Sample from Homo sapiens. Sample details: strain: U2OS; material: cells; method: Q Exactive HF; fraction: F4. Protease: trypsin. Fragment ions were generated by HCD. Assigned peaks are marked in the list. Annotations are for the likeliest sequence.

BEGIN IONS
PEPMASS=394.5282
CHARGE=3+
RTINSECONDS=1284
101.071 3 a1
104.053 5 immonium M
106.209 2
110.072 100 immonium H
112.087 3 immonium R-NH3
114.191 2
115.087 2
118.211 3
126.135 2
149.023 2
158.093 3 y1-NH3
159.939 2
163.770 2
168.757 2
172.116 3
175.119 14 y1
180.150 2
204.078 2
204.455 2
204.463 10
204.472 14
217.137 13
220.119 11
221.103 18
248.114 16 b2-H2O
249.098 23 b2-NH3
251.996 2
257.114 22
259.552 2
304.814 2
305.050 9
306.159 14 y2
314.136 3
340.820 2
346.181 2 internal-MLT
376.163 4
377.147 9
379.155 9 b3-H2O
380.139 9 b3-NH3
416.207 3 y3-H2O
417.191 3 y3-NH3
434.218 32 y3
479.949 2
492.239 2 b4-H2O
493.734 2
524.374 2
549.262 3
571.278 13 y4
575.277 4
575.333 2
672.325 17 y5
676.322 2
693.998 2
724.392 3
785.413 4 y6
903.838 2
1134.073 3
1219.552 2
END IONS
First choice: QHMLTHQMR
Reliability: 99%
Mods: none
Chemical formula: C48H80N18O13S2
Calculated monoisotopic mass: 1180.5594 Da
Precursor mass error: +2.9 ppm
Intensity explained: 60%
Bond coverage: 6 of 8
Taxon: Homo sapiens
Measured neutral mass: 1180.563 Da